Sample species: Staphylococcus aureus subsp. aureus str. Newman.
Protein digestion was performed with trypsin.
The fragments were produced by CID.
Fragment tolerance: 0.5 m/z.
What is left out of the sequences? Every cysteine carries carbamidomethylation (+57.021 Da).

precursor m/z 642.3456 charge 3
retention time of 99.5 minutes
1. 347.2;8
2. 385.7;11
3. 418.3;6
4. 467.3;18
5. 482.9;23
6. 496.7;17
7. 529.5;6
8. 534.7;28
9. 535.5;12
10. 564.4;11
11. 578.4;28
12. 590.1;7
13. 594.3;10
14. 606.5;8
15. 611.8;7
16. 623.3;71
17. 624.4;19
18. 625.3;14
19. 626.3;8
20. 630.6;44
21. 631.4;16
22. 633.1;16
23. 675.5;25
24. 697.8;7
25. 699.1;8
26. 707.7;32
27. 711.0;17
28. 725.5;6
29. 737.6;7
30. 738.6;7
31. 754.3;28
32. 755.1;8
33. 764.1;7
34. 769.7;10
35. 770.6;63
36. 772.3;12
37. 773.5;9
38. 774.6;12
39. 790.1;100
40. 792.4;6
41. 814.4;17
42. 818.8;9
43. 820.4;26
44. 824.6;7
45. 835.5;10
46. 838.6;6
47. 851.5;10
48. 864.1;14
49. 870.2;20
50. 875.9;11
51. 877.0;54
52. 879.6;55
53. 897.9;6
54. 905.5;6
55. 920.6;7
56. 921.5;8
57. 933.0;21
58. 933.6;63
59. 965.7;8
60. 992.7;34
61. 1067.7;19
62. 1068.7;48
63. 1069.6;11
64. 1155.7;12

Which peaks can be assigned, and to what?
y(5)+ 623.3, y(6)+ 770.6, y(7)+ 933.6, y(12)++ 764.1, y(14)++ 877.0, b(8)+ 879.6, b(9)+ 992.7, b(10)+ 1155.7, b(10)++ 578.4, y(5)-NH3+ 606.5, y(12)-H2O++ 755.1, y(13)++ or b(14)-H2O++ 820.4, y(5)+ iso1 624.4

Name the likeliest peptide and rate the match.
TALLK(+8.01)DNDIYFPEELK(+8.01)
Match confidence: 0.99
Other contenders: none found

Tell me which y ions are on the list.
y5, y6, y7, y12 and y14.

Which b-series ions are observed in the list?
b8, b9 and b10.

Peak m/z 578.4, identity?
For m/z 578.4, the assignment is b(10)++: the first 10 residues (TALLKDNDIY), charge 2+.

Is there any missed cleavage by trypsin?
No, none.